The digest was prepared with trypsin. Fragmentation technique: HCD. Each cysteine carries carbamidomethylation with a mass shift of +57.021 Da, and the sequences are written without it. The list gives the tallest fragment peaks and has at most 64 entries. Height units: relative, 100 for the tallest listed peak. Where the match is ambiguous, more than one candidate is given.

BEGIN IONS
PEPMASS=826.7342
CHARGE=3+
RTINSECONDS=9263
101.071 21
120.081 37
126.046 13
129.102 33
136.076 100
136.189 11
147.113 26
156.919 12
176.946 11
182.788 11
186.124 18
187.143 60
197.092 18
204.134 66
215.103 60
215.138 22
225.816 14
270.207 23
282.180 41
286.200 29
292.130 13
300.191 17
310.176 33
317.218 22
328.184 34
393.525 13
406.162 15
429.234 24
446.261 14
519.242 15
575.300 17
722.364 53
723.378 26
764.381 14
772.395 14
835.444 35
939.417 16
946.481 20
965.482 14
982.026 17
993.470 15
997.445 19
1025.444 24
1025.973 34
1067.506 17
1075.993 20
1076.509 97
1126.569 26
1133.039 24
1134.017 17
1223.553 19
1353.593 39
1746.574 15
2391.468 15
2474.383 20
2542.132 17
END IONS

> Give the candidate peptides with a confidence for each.
(+42.01)-ATITCTRFTEEYQLFEELGK, probability 0.99

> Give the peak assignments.
147.113 y1
204.134 y2
317.218 y3
446.261 y4
575.300 y5
722.364 y6
835.444 y7
1126.569 y9
1075.993 y17++
215.103 b2
328.184 b3
429.234 b4
993.470 b8
1223.553 b10
129.102 y1-H2O
186.124 y2-H2O
946.481 y8-NH3
1067.506 y17-NH3++
197.092 b2-H2O
310.176 b3-H2O
1076.509 b9-H2O
300.191 a3
965.482 a8
187.143 int TI-CO
215.138 int TI
292.130 int YQ
519.242 int LFEE
101.071 imm(Q)
120.081 imm(F)
136.076 imm(Y)

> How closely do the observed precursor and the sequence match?
The error is +0.9 ppm relative to the theoretical m/z of 826.7334.

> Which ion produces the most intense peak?
mz=136.076; ion=imm(Y); description=the immonium ion of tyrosine